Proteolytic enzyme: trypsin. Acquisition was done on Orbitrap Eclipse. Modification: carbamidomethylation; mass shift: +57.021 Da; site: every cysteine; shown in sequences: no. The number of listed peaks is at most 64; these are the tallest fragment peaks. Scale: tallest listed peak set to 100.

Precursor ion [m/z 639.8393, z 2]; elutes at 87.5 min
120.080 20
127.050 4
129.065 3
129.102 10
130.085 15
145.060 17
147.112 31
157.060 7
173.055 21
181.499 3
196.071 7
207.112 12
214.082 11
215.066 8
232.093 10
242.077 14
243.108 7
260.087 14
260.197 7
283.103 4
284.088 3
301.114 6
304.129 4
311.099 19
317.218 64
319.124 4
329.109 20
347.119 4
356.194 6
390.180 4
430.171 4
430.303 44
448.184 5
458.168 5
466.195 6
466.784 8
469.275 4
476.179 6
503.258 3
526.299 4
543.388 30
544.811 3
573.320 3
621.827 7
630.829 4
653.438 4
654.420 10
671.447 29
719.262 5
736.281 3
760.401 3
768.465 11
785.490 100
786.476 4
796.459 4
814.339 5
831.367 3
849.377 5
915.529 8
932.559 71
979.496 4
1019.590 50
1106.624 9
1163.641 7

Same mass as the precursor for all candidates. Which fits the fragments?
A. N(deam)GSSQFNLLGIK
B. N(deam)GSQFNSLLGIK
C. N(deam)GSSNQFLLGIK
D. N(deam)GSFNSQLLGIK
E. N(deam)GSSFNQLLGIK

E; N(deam)GSSFNQLLGIK.

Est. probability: 99%
Labelled peaks: 147.112 [y1], 260.197 [y2], 317.218 [y3], 430.303 [y4], 543.388 [y5], 671.447 [y6], 785.490 [y7], 932.559 [y8], 466.784 [y8²⁺], 1019.590 [y9], 1106.624 [y10], 1163.641 [y11], 173.055 [b2], 260.087 [b3], 347.119 [b4], 736.281 [b7], 849.377 [b8], 129.102 [y1-H2O], 130.085 [y1-NH3], 654.420 [y6-NH3], 768.465 [y7-NH3], 915.529 [y8-NH3], 544.811 [y10-H2O²⁺], 573.320 [y11-H2O²⁺], 242.077 [b3-H2O], 329.109 [b4-H2O], 476.179 [b5-H2O], 719.262 [b7-NH3], 831.367 [b8-H2O], 145.060 [a2], 232.093 [a3], 319.124 [a4], 630.829 [p-H2O²⁺], 243.108 [internal NQ], 356.194 [internal NQL], 390.180 [internal FNQ], 469.275 [internal NQLL], 503.258 [internal FNQL], 120.080 [imm(F)]